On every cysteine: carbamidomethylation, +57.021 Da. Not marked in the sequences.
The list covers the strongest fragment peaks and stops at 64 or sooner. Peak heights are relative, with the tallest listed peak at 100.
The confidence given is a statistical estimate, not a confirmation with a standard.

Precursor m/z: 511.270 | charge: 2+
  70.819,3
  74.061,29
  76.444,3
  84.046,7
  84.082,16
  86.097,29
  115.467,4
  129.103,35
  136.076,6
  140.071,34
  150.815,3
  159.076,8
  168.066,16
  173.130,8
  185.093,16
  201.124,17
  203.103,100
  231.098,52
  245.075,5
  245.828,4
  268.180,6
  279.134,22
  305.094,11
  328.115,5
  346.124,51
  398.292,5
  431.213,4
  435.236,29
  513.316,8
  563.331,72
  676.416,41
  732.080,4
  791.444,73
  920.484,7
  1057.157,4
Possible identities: {"TEDIKRPY": 0.99}
Molecular formula: C45H72N12O15
Monoisotopic mass: 1020.5240 Da
Matched intensity: 75%
Source protein: 60S ribosomal protein L20 (SMACR_04642, A0A8S8ZD50)
Protein positions: 106-113
Neutral mass: 1020.525 Da
Cleavage: one end was not made by the enzyme
Order taken from the database: P7-Y8
Ion assignments: 74.06 a1 | 84.05 imm. E-18 | 84.08 imm. K-17 | 86.10 imm. L/I | 136.08 imm. Y | 203.10 a2 | 231.10 b2 | 245.08 internal ED | 279.13 y2 | 328.12 b3-18 | 346.12 b3 | 435.24 y3 | 513.32 internal DIKR | 563.33 y4 | 676.42 y5 | 791.44 y6 | 920.48 y7

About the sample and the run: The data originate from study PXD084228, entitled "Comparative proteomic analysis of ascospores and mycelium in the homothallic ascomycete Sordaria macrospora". The biological material was derived from Sordaria macrospora. Mycelium (liquid SWG, 4 days) or ascospores (solid SWG, 9-12 days) ground in liquid nitrogen, lysed; 12% SDS-PAGE lanes cut into 6 slices, in-gel digestion, C18 STAGE tips; nanoLC C18 on Q Exactive HF, data-dependent top-10 HCD. The sample: genotype: wild type; medium: SWG medium. The protease here was trypsin. Which instrument and fragmentation? Q Exactive HF and HCD.